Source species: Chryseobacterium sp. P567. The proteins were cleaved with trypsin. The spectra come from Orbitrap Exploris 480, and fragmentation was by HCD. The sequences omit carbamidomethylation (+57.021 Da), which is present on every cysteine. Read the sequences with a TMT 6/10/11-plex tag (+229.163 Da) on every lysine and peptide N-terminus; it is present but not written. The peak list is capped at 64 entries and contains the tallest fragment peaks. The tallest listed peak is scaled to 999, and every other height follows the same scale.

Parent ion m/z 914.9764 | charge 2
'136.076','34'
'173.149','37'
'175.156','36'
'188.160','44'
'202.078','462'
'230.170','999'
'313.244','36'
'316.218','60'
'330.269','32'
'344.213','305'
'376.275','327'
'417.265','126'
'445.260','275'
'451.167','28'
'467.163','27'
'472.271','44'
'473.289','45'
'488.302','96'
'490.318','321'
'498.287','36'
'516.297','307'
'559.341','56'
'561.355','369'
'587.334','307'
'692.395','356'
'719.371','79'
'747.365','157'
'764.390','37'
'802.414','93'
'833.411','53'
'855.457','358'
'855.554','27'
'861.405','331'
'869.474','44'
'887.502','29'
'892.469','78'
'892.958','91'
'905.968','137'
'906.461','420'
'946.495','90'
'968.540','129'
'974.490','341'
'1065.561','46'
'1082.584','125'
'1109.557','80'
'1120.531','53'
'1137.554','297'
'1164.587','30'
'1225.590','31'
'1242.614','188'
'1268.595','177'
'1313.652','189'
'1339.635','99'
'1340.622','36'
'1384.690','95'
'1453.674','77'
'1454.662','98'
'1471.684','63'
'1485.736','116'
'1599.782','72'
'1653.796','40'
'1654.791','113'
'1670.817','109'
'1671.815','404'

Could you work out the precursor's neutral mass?
Subtract 1.00728 from the m/z and multiply the result by 2: 1827.938 Da.

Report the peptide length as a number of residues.
Number of residues: 12.

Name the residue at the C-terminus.
Lysine (K)

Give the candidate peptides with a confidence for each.
NTAACNLYMANK, 99%

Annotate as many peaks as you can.
imm Y 136.076
tag ion 230.170
a1 316.218
b1 344.213
y1 376.275
a2 417.265
b2 445.260
y2-NH3 473.289
a3 488.302
y2 490.318
b3-H2O 498.287
b3 516.297
a4 559.341
y3 561.355
b4 587.334
y4 692.395
a5 719.371
b5 747.365
a6 833.411
y5 855.457
b6 861.405
p-H2O++ 905.968
p-NH3++ 906.461
a7 946.495
y6 968.540
b7 974.490
y7-NH3 1065.561
y7 1082.584
a8 1109.557
b8-NH3 1120.531
b8 1137.554
y8-NH3 1225.590
y8 1242.614
b9 1268.595
y9 1313.652
b10 1339.635
y10 1384.690
b11 1453.674
y11 1485.736

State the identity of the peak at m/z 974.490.
At m/z 974.490: b7, corresponding to the first 7 residues (NTAACNL), charge 1+.

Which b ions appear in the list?
b1, b2, b3, b4, b5, b6, b7, b8, b9, b10 and b11.

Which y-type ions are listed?
y1, y2, y3, y4, y5, y6, y7, y8, y9, y10 and y11.